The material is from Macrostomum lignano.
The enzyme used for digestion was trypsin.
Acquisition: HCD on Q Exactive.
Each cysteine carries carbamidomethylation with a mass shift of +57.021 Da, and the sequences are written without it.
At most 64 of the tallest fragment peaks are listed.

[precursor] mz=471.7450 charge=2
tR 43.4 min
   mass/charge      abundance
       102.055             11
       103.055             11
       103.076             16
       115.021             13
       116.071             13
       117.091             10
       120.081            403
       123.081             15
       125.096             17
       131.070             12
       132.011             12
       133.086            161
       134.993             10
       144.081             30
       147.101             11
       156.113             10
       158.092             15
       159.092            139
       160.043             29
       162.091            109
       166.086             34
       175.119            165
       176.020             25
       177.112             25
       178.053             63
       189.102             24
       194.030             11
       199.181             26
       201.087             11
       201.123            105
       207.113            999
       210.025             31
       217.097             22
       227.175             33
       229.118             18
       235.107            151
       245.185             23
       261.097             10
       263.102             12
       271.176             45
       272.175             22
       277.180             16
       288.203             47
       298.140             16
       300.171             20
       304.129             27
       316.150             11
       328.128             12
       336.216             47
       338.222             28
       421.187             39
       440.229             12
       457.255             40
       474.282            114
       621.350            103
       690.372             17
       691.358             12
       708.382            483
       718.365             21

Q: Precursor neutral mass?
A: 941.475 Da; that is (m/z − 1.00728) times 2.

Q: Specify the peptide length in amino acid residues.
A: It has 7 residues.

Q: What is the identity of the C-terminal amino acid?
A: R, that is, arginine.

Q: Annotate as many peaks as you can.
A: 175.119: y1 +R, 288.203: y2 +L, 474.282: y3 +W, 621.350: y4 +F, 708.382: y5 +S, 235.107: b2 +SF, 158.092: y1-NH3, 271.176: y2-NH3, 457.255: y3-NH3, 690.372: y5-H2O, 691.358: y5-NH3, 217.097: b2-H2O, 304.129: b3-H2O, 207.113: a2, 272.175: int WL-CO, 300.171: int WL, 421.187: int SFW, 120.081: imm(F), 159.092: imm(W)

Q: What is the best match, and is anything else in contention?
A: SFSFWLR
How sure: 0.99

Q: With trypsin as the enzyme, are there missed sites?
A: It has none.

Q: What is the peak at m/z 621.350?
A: The signal at m/z 621.350 corresponds to y4, namely the last 4 residues (FWLR), charge 1+.

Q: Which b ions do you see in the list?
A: b2.